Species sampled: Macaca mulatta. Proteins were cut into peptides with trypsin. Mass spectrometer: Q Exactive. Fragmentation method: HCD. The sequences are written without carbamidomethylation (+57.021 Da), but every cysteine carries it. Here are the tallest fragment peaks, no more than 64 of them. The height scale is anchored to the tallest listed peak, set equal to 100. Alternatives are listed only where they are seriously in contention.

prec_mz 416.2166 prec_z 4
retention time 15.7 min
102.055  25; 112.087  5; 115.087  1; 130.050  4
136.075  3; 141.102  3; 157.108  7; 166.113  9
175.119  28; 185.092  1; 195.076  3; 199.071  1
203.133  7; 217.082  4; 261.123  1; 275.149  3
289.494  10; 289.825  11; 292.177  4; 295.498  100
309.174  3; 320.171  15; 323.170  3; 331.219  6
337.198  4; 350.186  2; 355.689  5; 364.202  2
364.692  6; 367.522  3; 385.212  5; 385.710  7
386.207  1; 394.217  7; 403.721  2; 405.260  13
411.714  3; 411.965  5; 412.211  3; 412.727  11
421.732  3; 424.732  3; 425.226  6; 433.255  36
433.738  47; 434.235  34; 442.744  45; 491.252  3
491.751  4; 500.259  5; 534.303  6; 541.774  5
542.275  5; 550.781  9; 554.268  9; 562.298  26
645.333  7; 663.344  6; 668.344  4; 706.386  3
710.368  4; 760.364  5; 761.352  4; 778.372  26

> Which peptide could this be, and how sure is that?
RYIETDPANRDRR
Estimated confidence: high

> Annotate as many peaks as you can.
295.498 y7+++ | 433.738 y7-H2O++ | 442.744 y7++ | 433.255 b3 | 434.235 y7-NH3++ | 175.119 y1 | 778.372 b6 | 562.298 b4 | 102.055 imm(E) | 320.171 b2 | 405.260 a3 | 550.781 y9++ | 166.113 y2++ | 554.268 internal PANRD | 645.333 b5-H2O | 394.217 y6++ | 157.108 y1-H2O | 663.344 b5 | 331.219 y2 | 534.303 a4 | 542.275 internal NRDR | 760.364 b6-H2O | 500.259 y8++ | 411.965 precursor-NH3++++ | 541.774 y9-H2O++ | 385.212 y6-H2O++ | 112.087 imm(R-NH3) | 217.082 internal TD | 761.352 b6-NH3 | 710.368 internal PANRDR | 292.177 a2 | 367.522 y9+++ | 491.252 y8-H2O++ | 411.714 precursor-H2O++++ | 136.075 imm(Y) | 323.170 b5-H2O++ | 350.186 y5-NH3++ | 199.071 internal TD-H2O

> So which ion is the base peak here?
The peak at m/z 295.498 is y7+++: the last 7 residues (PANRDRR), charge 3+.